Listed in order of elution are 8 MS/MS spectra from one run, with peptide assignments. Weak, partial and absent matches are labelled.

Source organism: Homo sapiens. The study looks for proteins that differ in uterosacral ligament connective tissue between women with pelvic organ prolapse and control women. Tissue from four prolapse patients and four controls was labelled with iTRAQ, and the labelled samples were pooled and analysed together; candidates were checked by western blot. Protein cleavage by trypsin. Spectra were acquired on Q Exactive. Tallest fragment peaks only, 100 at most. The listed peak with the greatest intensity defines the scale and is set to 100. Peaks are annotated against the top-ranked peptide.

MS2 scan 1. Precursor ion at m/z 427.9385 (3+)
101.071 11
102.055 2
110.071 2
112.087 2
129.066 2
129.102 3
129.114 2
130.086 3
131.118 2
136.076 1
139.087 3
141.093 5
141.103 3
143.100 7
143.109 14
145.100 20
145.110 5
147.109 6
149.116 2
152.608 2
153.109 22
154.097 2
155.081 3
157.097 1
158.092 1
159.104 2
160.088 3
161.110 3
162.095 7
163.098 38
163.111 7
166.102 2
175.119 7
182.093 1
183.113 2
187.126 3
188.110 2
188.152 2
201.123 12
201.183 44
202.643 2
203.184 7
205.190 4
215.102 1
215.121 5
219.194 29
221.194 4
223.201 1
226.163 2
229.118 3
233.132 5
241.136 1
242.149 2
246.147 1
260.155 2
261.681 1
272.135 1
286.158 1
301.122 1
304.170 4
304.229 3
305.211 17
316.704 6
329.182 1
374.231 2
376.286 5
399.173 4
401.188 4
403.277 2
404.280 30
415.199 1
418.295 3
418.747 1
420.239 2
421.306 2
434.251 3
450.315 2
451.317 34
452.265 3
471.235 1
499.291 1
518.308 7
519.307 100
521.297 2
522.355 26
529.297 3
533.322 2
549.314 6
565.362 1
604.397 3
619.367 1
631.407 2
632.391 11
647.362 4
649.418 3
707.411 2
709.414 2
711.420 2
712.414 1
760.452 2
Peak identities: 451.317: y(1), 226.163: y(1)++, 522.355: y(2), 261.681: y(2)++, 420.239: b(1), 519.307: b(2), 632.391: b(3), 760.452: b(5), 604.397: a(3), 242.149: LGA internal, 305.211: cleaved tag
Match: (itraq8)-DVLGAAK(itraq8)
Estimated confidence: 0.25
Other candidates: none of these (confidence 0.75)

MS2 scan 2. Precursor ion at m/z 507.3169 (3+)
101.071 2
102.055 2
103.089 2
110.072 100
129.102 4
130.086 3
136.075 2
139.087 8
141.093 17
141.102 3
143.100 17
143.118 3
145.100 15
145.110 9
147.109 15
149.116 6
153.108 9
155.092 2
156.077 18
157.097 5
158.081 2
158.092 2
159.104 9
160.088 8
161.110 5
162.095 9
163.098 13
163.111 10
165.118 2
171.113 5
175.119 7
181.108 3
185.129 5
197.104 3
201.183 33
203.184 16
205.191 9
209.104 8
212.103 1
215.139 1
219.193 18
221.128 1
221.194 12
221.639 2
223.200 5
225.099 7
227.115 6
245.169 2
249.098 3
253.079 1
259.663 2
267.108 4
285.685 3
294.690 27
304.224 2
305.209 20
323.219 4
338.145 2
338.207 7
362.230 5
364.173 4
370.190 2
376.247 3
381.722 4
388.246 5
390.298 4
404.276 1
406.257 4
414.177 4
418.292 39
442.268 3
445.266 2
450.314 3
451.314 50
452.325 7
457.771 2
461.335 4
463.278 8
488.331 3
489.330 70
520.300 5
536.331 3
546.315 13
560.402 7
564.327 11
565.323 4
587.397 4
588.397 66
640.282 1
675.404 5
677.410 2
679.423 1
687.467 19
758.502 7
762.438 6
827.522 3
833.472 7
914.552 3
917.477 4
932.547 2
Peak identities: nothing assigned
Match: no peptide assigned

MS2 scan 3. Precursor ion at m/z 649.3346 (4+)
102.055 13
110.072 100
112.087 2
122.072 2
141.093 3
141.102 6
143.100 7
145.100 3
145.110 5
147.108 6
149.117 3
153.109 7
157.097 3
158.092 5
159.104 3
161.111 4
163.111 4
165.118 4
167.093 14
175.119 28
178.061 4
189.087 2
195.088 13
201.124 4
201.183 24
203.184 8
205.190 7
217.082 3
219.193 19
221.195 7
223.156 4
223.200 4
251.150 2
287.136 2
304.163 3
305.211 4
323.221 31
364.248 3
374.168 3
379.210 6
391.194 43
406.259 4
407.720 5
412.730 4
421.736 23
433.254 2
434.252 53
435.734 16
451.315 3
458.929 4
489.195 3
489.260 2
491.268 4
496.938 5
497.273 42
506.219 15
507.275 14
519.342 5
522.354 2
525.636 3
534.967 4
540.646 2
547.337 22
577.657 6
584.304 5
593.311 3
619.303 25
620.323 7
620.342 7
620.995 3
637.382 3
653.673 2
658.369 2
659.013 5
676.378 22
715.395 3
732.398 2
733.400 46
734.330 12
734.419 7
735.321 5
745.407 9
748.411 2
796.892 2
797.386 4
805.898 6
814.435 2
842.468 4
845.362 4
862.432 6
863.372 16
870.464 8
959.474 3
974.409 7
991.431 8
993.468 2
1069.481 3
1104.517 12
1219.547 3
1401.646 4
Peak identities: nothing assigned
Match: unidentified

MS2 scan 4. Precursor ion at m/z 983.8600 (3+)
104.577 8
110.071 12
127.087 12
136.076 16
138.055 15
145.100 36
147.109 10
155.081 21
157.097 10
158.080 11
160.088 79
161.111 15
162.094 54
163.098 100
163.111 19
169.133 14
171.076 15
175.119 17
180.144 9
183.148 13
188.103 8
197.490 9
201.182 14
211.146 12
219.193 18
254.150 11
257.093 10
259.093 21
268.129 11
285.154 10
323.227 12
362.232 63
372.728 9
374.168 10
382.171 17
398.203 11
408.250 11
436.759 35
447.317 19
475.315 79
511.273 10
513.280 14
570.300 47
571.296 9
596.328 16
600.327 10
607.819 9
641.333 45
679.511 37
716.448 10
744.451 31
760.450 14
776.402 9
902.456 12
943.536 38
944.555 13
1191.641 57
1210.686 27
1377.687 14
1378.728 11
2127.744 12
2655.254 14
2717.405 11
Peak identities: nothing assigned
Match: no confident match

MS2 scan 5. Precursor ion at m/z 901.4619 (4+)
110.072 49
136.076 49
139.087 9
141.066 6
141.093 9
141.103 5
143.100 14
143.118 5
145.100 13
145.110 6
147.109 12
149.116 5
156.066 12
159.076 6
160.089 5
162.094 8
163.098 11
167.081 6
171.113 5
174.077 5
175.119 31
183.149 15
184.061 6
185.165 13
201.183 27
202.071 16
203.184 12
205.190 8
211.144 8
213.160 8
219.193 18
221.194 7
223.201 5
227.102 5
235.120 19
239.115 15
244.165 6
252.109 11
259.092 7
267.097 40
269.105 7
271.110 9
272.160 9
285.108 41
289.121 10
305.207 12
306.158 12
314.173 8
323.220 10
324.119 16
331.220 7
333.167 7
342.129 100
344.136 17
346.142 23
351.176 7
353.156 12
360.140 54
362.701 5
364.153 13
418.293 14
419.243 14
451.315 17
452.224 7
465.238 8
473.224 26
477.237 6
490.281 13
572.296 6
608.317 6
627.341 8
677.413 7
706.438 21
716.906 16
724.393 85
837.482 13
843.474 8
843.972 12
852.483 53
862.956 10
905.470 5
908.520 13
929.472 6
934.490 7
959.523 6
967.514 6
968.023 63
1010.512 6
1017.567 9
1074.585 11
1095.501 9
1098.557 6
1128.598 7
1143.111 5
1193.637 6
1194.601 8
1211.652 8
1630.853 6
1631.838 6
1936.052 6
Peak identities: nothing assigned
Match: no reliable match

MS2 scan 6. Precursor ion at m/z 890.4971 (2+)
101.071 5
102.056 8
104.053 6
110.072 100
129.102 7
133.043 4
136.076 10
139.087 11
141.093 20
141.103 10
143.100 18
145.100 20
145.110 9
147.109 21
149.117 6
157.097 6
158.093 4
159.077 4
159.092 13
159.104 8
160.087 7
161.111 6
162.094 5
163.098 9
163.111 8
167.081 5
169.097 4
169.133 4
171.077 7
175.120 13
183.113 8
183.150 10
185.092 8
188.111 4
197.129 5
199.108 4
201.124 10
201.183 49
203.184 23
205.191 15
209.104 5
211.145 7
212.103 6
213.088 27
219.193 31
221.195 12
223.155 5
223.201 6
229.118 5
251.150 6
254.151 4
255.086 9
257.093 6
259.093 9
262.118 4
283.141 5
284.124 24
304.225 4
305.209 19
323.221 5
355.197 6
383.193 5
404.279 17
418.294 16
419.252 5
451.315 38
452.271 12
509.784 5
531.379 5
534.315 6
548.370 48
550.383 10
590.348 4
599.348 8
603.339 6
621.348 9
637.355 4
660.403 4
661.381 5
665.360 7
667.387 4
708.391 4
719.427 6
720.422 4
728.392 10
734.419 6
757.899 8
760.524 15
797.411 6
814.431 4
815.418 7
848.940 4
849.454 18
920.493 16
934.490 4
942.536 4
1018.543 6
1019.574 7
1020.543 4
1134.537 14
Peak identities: nothing assigned
Match: not identified

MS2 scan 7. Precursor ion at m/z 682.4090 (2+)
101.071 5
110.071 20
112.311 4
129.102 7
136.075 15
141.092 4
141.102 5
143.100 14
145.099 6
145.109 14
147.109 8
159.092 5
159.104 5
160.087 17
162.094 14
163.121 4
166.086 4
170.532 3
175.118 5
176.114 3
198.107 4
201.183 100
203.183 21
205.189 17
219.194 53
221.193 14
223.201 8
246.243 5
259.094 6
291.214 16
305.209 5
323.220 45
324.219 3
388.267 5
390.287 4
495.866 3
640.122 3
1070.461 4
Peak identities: nothing assigned
Match: unassigned

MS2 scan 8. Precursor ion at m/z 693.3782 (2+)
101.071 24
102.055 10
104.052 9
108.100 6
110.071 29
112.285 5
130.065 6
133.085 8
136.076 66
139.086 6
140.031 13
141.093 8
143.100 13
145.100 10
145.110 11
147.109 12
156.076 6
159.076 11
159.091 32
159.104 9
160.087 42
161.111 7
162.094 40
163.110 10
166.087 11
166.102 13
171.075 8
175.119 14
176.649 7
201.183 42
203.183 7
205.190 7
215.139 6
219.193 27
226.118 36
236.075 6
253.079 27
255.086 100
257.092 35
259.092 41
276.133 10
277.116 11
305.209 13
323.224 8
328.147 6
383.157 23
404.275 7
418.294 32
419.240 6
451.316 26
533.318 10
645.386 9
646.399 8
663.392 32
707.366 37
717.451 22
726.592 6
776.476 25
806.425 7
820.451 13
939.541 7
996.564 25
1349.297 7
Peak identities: nothing assigned
Match: not identified